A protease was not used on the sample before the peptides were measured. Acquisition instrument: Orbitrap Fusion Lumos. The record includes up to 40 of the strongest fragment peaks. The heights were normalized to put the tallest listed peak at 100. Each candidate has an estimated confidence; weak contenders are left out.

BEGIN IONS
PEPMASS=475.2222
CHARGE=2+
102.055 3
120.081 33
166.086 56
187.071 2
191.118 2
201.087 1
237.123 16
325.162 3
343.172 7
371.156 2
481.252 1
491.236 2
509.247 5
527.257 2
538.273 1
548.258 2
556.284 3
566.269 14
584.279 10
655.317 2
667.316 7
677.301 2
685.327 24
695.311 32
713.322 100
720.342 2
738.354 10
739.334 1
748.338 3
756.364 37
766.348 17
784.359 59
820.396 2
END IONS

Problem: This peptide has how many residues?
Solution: The peptide has 9 residues.

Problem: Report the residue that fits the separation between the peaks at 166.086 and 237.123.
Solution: With a residue mass of 71.037, alanine (A) matches the gap of 71.037.

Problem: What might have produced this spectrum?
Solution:
1. EGRPSGEAF	0.99

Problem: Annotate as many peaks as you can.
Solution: a1 at 102.055, immonium F at 120.081, y1 at 166.086, b2 at 187.071, internal EA at 201.087, y2 at 237.123, b3-H2O at 325.162, b3 at 343.172, internal PSGE at 371.156, b5-H2O at 509.247, b5 at 527.257, a6 at 556.284, b6-H2O at 566.269, b6 at 584.279, a7 at 685.327, b7-H2O at 695.311, b7 at 713.322, a8 at 756.364, b8-H2O at 766.348, b8 at 784.359, y8 at 820.396